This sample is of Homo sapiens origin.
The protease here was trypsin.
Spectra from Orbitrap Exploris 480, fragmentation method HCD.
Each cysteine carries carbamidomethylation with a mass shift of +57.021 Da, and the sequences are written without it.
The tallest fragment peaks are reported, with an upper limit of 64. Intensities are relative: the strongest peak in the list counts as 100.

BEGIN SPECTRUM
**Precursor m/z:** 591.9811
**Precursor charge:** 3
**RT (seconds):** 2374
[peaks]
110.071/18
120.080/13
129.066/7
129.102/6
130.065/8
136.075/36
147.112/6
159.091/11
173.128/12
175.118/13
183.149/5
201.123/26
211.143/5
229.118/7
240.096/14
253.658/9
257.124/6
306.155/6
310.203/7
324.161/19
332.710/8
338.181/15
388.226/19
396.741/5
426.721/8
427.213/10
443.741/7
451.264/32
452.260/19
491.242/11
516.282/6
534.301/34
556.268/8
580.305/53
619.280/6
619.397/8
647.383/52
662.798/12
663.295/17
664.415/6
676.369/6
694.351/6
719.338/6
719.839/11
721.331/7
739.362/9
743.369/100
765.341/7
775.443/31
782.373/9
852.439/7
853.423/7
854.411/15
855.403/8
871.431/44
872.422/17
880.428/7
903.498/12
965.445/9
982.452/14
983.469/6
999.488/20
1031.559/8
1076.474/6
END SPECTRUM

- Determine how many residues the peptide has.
  It has 14 residues.

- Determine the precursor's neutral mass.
  A neutral mass of 1772.921 Da follows from (m/z − 1.00728) × 3.

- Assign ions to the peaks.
  110.071 = H immonium, 136.075 = Y immonium, 175.118 = y1, 183.149 = internal PL-CO, 211.143 = internal PL, 257.124 = internal QQ, 306.155 = b3-H2O, 324.161 = b3, 338.181 = y2, 388.226 = b7^2+, 427.213 = y6-H2O^2+, 443.741 = b8-NH3^2+, 451.264 = y3, 452.260 = b8^2+, 491.242 = y7-H2O^2+, 516.282 = b9^2+, 534.301 = b5, 580.305 = y4, 647.383 = b6, 743.369 = y5, 775.443 = b7, 853.423 = y6-H2O, 854.411 = y6-NH3, 871.431 = y6, 903.498 = b8, 982.452 = y7-NH3, 999.488 = y7, 1031.559 = b9

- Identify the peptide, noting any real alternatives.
  1) VSHPLLQQQYELYR: 0.99

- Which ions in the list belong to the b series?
  b3, b5, b6, b7, b8 and b9.

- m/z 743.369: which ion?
  m/z 743.369 = y5; the last 5 residues (YELYR), charge 1+.

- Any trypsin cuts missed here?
  No missed sites.

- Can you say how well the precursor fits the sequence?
  Using the theoretical m/z of 591.9809, one obtains an error of +0.3 ppm.